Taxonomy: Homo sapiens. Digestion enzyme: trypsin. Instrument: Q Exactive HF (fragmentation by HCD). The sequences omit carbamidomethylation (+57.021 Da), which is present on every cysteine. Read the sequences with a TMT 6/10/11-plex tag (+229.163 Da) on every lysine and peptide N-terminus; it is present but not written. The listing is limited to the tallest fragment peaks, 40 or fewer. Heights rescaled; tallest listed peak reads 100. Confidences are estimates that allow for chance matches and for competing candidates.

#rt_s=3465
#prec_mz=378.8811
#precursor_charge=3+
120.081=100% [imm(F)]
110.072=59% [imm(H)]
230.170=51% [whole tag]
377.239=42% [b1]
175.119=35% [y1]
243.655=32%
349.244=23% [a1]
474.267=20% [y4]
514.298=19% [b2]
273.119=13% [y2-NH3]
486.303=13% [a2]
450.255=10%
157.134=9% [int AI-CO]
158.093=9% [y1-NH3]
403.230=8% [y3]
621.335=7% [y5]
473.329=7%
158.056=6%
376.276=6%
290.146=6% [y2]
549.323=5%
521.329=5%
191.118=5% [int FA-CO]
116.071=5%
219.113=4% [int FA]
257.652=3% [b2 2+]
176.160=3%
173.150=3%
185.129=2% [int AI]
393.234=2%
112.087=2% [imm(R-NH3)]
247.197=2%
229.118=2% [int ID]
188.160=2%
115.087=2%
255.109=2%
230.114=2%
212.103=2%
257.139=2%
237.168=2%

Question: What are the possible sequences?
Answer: FHFAIDR
Chance of being right: 0.99